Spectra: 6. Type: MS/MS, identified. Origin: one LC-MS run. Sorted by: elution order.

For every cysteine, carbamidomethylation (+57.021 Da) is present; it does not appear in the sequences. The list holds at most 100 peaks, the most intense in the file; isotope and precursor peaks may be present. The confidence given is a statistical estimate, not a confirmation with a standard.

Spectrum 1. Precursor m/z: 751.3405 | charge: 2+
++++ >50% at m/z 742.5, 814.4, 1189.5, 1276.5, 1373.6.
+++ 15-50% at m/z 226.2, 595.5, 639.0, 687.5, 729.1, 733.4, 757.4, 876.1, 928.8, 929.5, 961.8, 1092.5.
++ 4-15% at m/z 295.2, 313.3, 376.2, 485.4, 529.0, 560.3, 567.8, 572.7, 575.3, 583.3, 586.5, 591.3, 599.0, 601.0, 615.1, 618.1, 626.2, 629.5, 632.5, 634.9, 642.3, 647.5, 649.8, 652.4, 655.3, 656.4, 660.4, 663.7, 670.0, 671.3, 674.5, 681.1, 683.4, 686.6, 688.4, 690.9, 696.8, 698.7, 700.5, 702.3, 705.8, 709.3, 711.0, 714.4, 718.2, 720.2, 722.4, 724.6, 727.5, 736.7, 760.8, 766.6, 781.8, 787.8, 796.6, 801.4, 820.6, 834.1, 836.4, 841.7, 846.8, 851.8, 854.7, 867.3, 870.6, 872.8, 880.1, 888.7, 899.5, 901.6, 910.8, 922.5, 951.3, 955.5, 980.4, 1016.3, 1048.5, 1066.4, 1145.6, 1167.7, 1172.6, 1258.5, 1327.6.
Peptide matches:
1) KPSPYDGGTYTCR (near certain)
Elemental formula: C64H96N18O22S | Calculated monoisotopic mass: 1500.6667 Da | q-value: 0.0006 | Order not shown by the fragments: T9-T11
Annotated peaks: 700.5: y5, 757.4: y6, 814.4: y7, 929.5: y8, 1092.5: y9, 1189.5: y10, 595.5: y10++, 1276.5: y11, 639.0: y11++, 1373.6: y12, 687.5: y12++, 226.2: b2, 313.3: b3, 688.4: b6, 1167.7: b11, 1327.6: b12, 1172.6: y10-NH3, 586.5: y10-H2O++, 1258.5: y11-H2O, 295.2: b3-H2O, 671.3: b6-NH3, 727.5: b7-H2O, 1048.5: b10-H2O, 742.5: precursor-H2O++

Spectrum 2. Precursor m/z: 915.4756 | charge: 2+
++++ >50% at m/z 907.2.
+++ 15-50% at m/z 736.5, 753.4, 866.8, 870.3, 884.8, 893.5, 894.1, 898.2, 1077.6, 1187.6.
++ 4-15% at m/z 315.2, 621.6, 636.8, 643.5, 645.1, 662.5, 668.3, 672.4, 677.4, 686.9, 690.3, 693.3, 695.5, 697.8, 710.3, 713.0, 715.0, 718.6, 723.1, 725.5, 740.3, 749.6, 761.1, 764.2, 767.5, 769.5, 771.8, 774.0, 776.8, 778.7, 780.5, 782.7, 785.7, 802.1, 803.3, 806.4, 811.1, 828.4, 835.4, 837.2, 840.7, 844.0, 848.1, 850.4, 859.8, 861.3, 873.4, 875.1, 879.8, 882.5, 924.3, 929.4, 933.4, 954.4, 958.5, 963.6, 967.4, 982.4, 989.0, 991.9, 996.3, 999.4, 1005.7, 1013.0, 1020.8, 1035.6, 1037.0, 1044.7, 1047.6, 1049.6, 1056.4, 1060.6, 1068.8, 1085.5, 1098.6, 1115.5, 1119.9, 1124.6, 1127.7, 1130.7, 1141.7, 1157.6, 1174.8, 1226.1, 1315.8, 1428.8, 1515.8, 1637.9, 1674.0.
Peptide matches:
1) TGRSIKGYTLPPHCSR (near certain)
Elemental formula: C78H128N26O23S | Calculated monoisotopic mass: 1828.9366 Da | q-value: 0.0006 | Order not shown by the fragments: T1-R3, Y8-L10, P12-S15
Annotated peaks: 753.4: y6, 1130.7: y9, 1187.6: y10, 1315.8: y11, 1428.8: y12, 715.0: y12++, 1515.8: y13, 315.2: b3, 643.5: b6, 1077.6: b10, 1174.8: b11, 828.4: b15++, 1060.6: b10-NH3, 1637.9: b15-H2O, 672.4: a7, 1049.6: a10

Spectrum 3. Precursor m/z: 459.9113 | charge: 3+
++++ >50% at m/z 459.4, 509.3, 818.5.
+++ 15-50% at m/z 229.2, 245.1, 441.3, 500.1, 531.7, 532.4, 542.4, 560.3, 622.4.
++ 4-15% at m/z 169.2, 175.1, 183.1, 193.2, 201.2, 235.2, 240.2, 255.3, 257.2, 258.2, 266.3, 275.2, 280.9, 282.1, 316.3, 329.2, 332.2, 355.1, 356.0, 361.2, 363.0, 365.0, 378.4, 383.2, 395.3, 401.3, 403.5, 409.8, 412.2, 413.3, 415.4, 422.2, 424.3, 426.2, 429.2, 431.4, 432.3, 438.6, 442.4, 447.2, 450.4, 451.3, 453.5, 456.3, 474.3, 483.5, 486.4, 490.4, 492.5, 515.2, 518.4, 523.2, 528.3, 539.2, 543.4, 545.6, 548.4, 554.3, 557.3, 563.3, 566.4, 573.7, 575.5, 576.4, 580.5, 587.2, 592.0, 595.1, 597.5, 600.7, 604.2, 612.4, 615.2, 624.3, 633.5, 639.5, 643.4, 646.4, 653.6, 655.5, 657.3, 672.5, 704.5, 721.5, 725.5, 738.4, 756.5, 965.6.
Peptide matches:
1) IDSPM[Oxidation]PVIPHQK (near certain)
Elemental formula: C61H100N16O18S | Calculated monoisotopic mass: 1376.7122 Da | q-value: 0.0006 | Order not shown by the fragments: I1-D2, Q11-K12
Annotated peaks: 275.2: y2, 412.2: y3, 509.3: y4, 622.4: y5, 721.5: y6, 361.2: y6++, 818.5: y7, 409.8: y7++, 965.6: y8, 483.5: y8++, 531.7: y9++, 575.5: y10++, 229.2: b2, 560.3: b5, 657.3: b6, 756.5: b7, 257.2: y2-H2O, 201.2: a2

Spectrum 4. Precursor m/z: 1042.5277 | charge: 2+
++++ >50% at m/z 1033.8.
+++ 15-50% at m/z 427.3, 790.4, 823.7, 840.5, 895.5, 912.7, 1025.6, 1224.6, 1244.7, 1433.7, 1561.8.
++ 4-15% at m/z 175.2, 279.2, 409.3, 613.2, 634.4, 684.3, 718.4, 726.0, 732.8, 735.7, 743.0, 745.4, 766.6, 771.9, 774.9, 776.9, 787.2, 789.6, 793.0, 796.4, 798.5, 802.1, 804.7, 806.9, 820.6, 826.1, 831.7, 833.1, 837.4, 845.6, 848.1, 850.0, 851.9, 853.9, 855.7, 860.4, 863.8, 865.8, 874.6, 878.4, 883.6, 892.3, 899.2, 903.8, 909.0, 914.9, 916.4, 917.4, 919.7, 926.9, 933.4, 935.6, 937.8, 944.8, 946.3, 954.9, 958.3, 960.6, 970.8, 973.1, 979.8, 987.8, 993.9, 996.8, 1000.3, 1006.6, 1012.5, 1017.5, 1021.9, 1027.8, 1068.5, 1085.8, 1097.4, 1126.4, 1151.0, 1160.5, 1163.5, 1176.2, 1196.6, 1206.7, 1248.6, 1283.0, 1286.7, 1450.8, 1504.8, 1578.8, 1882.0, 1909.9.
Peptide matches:
1) MFVKGAPEGVIDRCSYVR (near certain)
Elemental formula: C91H146N26O26S2 | Calculated monoisotopic mass: 2083.0343 Da | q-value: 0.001 | Order not shown by the fragments: M1-F2, G5-A6, P7-E8, I11-D12, C14-V17
Annotated peaks: 175.2: y1, 684.3: y5, 840.5: y6, 1068.5: y8, 1224.6: y10, 1450.8: y12, 726.0: y12++, 1578.8: y14, 853.9: y15++, 903.8: y16++, 279.2: b2, 634.4: b6, 860.4: b8, 917.4: b9, 1244.7: b12, 1909.9: b17, 1433.7: y12-NH3, 1504.8: y13-NH3, 1561.8: y14-NH3, 1882.0: a17, 1033.8: precursor-H2O++

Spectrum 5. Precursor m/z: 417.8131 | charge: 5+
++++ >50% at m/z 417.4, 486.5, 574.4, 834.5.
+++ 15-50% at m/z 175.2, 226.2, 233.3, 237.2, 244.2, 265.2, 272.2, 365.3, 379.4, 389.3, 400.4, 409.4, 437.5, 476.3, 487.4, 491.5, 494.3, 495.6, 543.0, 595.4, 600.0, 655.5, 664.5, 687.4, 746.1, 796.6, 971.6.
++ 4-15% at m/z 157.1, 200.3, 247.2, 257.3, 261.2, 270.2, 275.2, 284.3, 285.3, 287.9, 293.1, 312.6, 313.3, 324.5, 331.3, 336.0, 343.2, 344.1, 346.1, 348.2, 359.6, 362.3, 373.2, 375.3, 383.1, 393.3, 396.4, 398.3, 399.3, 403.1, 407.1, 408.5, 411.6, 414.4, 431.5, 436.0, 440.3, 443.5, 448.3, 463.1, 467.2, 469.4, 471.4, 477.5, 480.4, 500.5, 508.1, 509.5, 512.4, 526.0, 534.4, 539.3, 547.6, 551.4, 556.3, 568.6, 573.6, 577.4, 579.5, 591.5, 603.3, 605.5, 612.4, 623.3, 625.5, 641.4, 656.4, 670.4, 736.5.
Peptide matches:
1) SDKYTYENLHFLSSKPR (near certain)
Elemental formula: C94H141N25O29 | Calculated monoisotopic mass: 2084.0327 Da | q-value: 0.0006 | Order not shown by the fragments: S1-Y4
Annotated peaks: 175.2: y1, 272.2: y2, 400.4: y3, 574.4: y5, 687.4: y6, 834.5: y7, 971.6: y8, 486.5: y8++, 543.0: y9++, 600.0: y10++, 664.5: y11++, 746.1: y12++, 796.6: y13++, 494.3: b4, 595.4: b5, 469.4: y4-H2O, 556.3: y5-H2O, 670.4: y6-NH3, 476.3: b4-H2O

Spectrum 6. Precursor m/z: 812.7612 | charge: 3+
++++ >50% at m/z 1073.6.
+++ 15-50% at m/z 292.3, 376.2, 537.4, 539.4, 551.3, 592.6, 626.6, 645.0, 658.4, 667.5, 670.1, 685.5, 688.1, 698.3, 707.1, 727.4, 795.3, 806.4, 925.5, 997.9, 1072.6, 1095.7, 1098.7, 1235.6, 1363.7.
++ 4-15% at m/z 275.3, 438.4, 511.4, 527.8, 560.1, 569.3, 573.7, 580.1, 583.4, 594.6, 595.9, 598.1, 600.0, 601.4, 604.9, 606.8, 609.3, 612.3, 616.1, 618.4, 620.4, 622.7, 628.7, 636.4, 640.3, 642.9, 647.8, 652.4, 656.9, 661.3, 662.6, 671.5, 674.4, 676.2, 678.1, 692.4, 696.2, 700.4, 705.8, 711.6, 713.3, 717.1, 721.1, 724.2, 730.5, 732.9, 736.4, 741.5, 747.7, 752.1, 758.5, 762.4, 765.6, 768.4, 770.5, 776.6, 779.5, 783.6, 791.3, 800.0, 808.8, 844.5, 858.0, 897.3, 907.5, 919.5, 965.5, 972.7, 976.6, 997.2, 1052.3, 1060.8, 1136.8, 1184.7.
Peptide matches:
1) AVARELSPTFYQPGPDYIKQR (near certain)
Elemental formula: C111H170N30O32 | Calculated monoisotopic mass: 2435.2597 Da | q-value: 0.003 | Order not shown by the fragments: A1-L6, P8-T9, P15-R21
Annotated peaks: 919.5: y7, 976.6: y8, 1073.6: y9, 601.4: y10++, 640.3: b6, 727.4: b7, 925.5: b9, 1072.6: b10, 1235.6: b11, 618.4: b11++, 1363.7: b12, 806.4: b8-H2O, 907.5: b9-H2O

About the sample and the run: Sample source (organism): Pogona vitticeps. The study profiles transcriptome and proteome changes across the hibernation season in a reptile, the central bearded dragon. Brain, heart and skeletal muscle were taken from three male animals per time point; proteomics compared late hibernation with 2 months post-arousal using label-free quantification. Tissue homogenized in RIPA buffer with protease inhibitors, trypsin digestion, nanoLC C18 60 min gradient, Orbitrap Fusion Lumos positive DDA, HCD with ion-trap MS2, label-free quantification, Mascot search. Proteolysis was carried out with trypsin. MS instrument: Orbitrap Fusion Lumos. Fragment tolerance: 0.5 m/z.